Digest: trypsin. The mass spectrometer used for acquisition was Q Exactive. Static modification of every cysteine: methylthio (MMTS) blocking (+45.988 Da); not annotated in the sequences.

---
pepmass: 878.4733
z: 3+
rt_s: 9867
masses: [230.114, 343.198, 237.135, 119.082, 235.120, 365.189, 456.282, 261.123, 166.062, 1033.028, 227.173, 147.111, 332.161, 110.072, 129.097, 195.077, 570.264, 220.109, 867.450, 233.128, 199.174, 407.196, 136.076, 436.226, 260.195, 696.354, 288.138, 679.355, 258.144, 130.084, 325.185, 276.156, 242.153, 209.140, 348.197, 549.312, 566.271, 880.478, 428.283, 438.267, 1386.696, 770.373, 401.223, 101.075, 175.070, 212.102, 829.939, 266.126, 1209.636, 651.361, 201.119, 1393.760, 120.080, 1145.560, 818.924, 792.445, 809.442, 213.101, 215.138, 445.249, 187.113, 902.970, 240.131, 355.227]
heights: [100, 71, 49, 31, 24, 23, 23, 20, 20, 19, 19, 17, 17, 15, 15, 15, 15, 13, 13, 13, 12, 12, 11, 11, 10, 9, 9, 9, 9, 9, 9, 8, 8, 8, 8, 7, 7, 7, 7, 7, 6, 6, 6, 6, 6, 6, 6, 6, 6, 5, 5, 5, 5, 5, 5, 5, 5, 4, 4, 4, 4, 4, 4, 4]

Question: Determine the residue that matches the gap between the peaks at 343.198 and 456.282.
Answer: The peaks are 113.084 apart, matching leucine or isoleucine (L/I) with residue mass 113.084.

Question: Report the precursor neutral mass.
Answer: Taking the proton mass 1.00728 off the m/z and then multiplying by 3 gives 2632.398 Da.

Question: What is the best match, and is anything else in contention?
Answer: TQLLIPYAPHILQFLDSIYMEK (high, 99%)

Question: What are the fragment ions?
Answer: 147.111: y1, 276.156: y2, 407.196: y3, 570.264: y4, 770.373: y6, 1145.560: y9, 1386.696: y11, 818.924: y13 2+, 867.450: y14 2+, 902.970: y15 2+, 1033.028: y17 2+, 230.114: b2, 343.198: b3, 456.282: b4, 130.084: y1-NH3, 258.144: y2-H2O, 212.102: b2-H2O, 325.185: b3-H2O, 438.267: b4-H2O, 233.128: PY-CO internal, 235.120: PH internal, 261.123: PY internal, 332.161: PYA internal, 566.271: PYAPH internal, 679.355: PYAPHI internal, 110.072: Imm-H, 120.080: Imm-F, 136.076: Imm-Y

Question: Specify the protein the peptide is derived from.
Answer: Importin N-terminal domain-containing protein (KY290_018305, A0ABQ7VFW7), residues 790 to 811; the same sequence is also encoded elsewhere (other genes: 3).

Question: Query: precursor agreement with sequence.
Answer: With a calculated m/z of 878.4731, the error comes to +0.2 ppm.

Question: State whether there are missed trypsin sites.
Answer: Missed cleavages: none.

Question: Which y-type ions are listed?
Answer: y1, y2, y3, y4, y6, y9, y11, y13, y14, y15 and y17.